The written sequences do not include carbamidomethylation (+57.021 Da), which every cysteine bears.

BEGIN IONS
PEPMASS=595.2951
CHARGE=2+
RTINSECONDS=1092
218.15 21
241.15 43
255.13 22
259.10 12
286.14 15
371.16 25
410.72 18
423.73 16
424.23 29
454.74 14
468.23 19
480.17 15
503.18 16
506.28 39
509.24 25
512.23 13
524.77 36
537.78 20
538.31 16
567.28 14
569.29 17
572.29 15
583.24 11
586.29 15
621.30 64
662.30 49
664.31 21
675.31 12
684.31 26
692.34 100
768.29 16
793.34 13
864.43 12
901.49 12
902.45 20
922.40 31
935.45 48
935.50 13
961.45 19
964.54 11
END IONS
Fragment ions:
- 255.13: b2
- 410.72: y7^2
- 468.23: y8^2
- 506.28: y4
- 524.77: y9^2
- 569.29: b5
- 586.29: prec-18^2
- 621.30: y5
- 675.31: y6-17
- 684.31: b6
- 692.34: y6
- 935.45: y8
Suggested sequence: [Delta:H(2)C(2)]-DLDKADSMIR [0.80]

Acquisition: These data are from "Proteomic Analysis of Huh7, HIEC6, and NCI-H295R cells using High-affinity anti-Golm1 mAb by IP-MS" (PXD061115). Species sampled: Homo sapiens. Conditions of this sample: strain: HIEC-6; treatment: control IgG pull-down; extract: immunoprecipitation. Enzymatic digestion was performed using trypsin. Mass spectrometer used: Bruker Daltonics timsTOF series.